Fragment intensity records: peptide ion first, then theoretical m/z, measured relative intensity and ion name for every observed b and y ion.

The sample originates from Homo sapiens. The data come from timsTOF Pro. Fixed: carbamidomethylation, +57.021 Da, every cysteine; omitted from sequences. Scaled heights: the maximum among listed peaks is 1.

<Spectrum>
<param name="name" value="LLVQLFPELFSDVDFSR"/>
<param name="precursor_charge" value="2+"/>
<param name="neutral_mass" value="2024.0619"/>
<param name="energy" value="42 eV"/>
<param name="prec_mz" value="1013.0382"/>
<mass>454.3024 567.3865 623.3148 714.4549 825.3737 972.4421 1311.6216 1458.6899</mass>
<rel_int>0.575 0.862 0.234 1.000 0.575 0.617 0.489 0.521</rel_int>
<assignment>"b(4)" "b(5)" "y(5)" "b(6)" "y(7)" "y(8)" "y(11)" "y(12)"</assignment>
</Spectrum>

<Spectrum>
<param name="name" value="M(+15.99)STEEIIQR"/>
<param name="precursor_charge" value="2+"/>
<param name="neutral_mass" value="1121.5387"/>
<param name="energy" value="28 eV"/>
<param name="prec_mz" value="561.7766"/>
<mass>235.0747 303.1775 336.1224 416.2616 465.1650 529.3456 594.2076 658.3882 707.2916 787.4308 820.3757 888.4785 975.5106</mass>
<rel_int>0.224 0.248 0.354 0.272 0.153 1.000 0.340 0.842 0.222 0.839 0.140 0.966 0.459</rel_int>
<assignment>"b(2)" "y(2)" "b(3)" "y(3)" "b(4)" "y(4)" "b(5)" "y(5)" "b(6)" "y(6)" "b(7)" "y(7)" "y(8)"</assignment>
</Spectrum>

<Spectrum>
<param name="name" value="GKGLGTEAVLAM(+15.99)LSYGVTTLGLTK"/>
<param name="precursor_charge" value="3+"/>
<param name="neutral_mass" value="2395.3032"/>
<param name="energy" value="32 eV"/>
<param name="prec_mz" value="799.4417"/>
<mass>418.2660 700.3787 813.4465 997.5677 1052.5986 1075.0823 1077.5900</mass>
<rel_int>0.979 0.989 1.000 1.000 0.774 0.850 0.796</rel_int>
<assignment>"y(4)" "y(13)++" "b(9)" "b(11)" "y(10)" "b(22)++" "y(21)++"</assignment>
</Spectrum>

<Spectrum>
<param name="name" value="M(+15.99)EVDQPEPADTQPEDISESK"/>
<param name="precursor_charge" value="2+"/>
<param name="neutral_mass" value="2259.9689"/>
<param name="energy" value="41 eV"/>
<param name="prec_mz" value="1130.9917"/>
<mass>234.1448 277.0853 376.1537 450.2195 491.1806 563.3035 619.2392 678.3304 845.3345 904.4258 1013.4244 1128.4514 1133.5321 1248.5590</mass>
<rel_int>0.992 0.535 1.000 0.364 0.574 0.938 0.899 0.194 0.667 0.310 0.481 0.078 0.542 0.310</rel_int>
<assignment>"y(2)" "b(2)" "b(3)" "y(4)" "b(4)" "y(5)" "b(5)" "y(6)" "b(7)" "y(8)" "b(9)" "b(10)" "y(10)" "y(11)"</assignment>
</Spectrum>

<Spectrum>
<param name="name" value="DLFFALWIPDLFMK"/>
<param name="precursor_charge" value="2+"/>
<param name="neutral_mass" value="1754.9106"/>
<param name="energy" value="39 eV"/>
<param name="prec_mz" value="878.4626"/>
<mass>376.1867 523.2551 594.2922 707.3763 750.3855 863.4695 893.4556 1049.5488 1162.6329 1233.6700 1380.7384</mass>
<rel_int>0.322 0.228 0.349 1.000 0.429 0.503 0.262 0.557 0.060 0.161 0.174</rel_int>
<assignment>"b(3)" "b(4)" "b(5)" "b(6)" "y(6)" "y(7)" "b(7)" "y(8)" "y(9)" "y(10)" "y(11)"</assignment>
</Spectrum>

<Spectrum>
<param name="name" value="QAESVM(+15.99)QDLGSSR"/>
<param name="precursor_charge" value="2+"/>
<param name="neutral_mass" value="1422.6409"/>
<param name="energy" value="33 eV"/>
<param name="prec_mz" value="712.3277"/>
<mass>329.1456 406.2045 416.1776 519.2885 634.3155 662.2814 762.3741 909.4095 1008.4778 1095.5099 1224.5525</mass>
<rel_int>0.595 0.865 0.881 1.000 0.349 0.627 0.659 0.556 0.238 0.278 0.310</rel_int>
<assignment>"b(3)" "y(4)" "b(4)" "y(5)" "y(6)" "b(6)" "y(7)" "y(8)" "y(9)" "y(10)" "y(11)"</assignment>
</Spectrum>

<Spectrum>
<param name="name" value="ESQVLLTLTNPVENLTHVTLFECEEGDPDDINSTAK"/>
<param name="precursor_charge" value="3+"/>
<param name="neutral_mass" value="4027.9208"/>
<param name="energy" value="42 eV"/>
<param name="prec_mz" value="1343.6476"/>
<mass>345.1405 406.2296 444.2089 520.2725 557.2930 670.3770 771.4247 884.5088 960.4633 970.4149 985.5565 1102.1021 1303.0897</mass>
<rel_int>0.620 0.674 0.380 1.000 0.535 0.512 0.558 0.783 0.542 0.403 0.225 0.682 0.736</rel_int>
<assignment>"b(3)" "y(4)" "b(4)" "y(5)" "b(5)" "b(6)" "b(7)" "b(8)" "y(9)" "y(17)++" "b(9)" "b(20)++" "y(23)++"</assignment>
</Spectrum>

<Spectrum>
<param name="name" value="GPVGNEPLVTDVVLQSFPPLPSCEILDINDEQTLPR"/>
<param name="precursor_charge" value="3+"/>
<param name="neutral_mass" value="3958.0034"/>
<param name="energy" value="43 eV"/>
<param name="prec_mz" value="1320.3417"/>
<mass>272.1717 385.2558 486.3035 543.2829 554.2569 743.4046 764.3937 858.4316 863.4622 950.4595 972.4745 1055.5278 1085.5586 1104.0543 1277.6736 1313.6696 1341.6758 1440.7443 1518.8163</mass>
<rel_int>0.890 0.574 0.779 0.088 0.574 0.272 0.721 0.456 0.316 0.640 0.662 1.000 0.375 0.331 0.427 0.529 0.147 0.603 0.177</rel_int>
<assignment>"y(2)" "y(3)" "y(4)" "y(9)++" "b(6)" "y(6)" "b(8)" "y(7)" "b(9)" "y(16)++" "y(8)" "y(18)++" "y(9)" "y(19)++" "b(13)" "y(11)" "y(23)++" "y(25)++" "b(15)"</assignment>
</Spectrum>